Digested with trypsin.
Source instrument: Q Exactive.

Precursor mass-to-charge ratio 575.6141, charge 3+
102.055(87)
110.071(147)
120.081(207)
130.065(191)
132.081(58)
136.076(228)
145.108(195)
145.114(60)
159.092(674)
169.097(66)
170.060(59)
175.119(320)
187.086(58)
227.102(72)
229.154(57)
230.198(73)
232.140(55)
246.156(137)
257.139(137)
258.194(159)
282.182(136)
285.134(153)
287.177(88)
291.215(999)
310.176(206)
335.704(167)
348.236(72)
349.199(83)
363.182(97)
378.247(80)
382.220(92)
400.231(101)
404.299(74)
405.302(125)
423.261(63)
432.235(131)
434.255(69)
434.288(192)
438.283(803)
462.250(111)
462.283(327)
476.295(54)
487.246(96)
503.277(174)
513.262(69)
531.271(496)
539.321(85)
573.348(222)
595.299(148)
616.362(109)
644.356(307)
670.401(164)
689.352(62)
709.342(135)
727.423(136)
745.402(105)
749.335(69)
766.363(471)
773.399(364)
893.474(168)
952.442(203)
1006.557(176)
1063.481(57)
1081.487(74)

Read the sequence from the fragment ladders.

The neutral mass is 1723.820 Da for the 3+ precursor at m/z 575.6141.

In the y series, reading runs from the C-terminus and begins at water plus a proton (19.018):
y1 175.119: +156.101 = R
y2 246.156: +71.037 = A
y3 432.235: +186.079 = W
y4 595.299: +163.064 = Y
y5 709.342: +114.043 = N
y6 766.363: +57.021 = G
y7 952.442: +186.079 = W
y8 1081.487: +129.045 = E
Gap from the last y ion to MH+: 643.34 = residues left unassigned

b series, read from the N-terminus, starting from a proton (1.007):
b(n) 400.231: +399.224 = residues left unassigned
b(n) 531.271: +131.040 = M
b(n) 644.356: +113.085 = L/I
b(n) 773.399: +129.043 = E

These singly charged ions give only part of the sequence: {399.224}MLEWGNYWAR. L = Leu or Ile.

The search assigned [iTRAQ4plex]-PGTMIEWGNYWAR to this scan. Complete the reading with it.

Gap 399.224 -> [iTRAQ4plex]-PGT (399.224)
The whole peptide comes to 1723.826 Da, against 1723.820 measured.

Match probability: 99%
Assigned peaks: {"imm(E)": 102.055, "imm(Y)": 136.076, "tag ion": 145.108, "imm(W)": 159.092, "y1": 175.119, "y2": 246.156, "b3-H2O": 382.220, "b3": 400.231, "y3": 432.235, "a4": 503.277, "b4-H2O": 513.262, "b4": 531.271, "y4": 595.299, "a5": 616.362, "b5": 644.356, "y5": 709.342, "a6": 745.402, "y6-NH3": 749.335, "y6": 766.363, "b6": 773.399, "y7": 952.442, "y8-H2O": 1063.481, "y8": 1081.487}